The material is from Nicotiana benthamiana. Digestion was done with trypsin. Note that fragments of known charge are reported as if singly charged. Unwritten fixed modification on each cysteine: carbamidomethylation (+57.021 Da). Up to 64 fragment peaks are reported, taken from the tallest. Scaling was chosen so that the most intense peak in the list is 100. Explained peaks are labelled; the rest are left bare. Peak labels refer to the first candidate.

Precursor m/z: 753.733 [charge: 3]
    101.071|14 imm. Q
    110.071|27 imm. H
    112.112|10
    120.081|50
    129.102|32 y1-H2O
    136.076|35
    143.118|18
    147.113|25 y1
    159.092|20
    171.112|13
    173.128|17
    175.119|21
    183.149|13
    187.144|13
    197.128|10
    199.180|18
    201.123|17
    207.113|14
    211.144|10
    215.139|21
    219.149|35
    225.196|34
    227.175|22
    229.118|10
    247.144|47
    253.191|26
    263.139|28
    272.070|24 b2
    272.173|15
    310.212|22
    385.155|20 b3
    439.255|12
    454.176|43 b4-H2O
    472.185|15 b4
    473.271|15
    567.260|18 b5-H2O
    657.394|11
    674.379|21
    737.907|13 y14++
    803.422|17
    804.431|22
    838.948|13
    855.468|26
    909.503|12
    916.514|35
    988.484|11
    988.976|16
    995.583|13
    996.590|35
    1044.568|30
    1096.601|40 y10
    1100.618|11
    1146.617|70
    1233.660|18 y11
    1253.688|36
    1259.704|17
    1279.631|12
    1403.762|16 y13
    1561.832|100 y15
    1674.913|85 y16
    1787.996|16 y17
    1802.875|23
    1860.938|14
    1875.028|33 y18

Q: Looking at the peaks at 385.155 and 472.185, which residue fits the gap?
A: Difference 87.030, in line with serine (S) (residue mass 87.032).

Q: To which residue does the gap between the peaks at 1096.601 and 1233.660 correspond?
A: A gap of 137.059 fits histidine (H), residue mass 137.059.

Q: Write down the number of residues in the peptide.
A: 21 residues in total.

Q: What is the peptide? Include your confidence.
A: [-17.0265]-QCLSLLSAGIHPTVISDSLHK
Chance of being right: 0.99

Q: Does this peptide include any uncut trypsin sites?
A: There are none.

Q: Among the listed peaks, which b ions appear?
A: b2, b3 and b4.